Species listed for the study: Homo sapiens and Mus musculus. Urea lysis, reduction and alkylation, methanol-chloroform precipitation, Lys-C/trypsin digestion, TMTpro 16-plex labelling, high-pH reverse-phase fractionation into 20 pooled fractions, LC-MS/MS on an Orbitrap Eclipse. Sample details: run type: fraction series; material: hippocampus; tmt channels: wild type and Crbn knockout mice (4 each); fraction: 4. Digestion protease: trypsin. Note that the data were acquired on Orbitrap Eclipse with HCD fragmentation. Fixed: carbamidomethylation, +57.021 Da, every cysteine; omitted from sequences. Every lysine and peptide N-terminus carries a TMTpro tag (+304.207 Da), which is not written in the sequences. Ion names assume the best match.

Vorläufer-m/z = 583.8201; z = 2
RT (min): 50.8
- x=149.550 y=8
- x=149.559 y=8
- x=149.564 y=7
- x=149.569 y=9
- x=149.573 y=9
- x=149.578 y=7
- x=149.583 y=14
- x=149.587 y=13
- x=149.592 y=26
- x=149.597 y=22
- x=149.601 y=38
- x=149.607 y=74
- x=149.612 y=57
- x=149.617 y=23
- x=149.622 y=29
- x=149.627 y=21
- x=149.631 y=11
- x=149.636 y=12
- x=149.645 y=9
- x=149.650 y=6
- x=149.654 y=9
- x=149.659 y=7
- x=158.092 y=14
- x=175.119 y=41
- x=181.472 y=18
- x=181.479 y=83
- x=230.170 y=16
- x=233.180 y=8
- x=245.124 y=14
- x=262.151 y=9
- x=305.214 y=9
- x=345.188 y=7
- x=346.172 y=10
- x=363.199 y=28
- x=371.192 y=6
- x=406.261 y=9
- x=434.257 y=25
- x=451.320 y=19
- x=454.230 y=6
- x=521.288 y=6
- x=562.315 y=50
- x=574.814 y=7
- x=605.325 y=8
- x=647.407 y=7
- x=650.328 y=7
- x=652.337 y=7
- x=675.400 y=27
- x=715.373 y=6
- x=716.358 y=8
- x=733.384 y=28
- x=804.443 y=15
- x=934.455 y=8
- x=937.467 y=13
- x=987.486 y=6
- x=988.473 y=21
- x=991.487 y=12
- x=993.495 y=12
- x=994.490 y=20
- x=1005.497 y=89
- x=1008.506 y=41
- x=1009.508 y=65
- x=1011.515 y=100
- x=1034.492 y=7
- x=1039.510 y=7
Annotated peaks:
- 175.12: y1
- 262.15: y2
- 363.20: y3
- 605.33: y5
- 733.38: y6
- 434.26: b1
- 562.32: b2
- 675.40: b3
- 804.44: b4
- 158.09: y1-NH3
- 245.12: y2-NH3
- 345.19: y3-H2O
- 346.17: y3-NH3
- 715.37: y6-H2O
- 716.36: y6-NH3
- 406.26: a1
- 647.41: a3
- 574.81: parent-H2O^2
- 371.19: QLE internal
- 305.21: cleaved tag
Proposed peptide: EQLETSR
P(correct): 0.99
Other candidates: -
Mods: only the fixed ones
Chemical formula: C42[13C]7H84N12[15N]2O18
Intensity explained: 25%
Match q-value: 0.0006
Neutral mass: 1165.626 Da
Order not fixed by the main ion series: none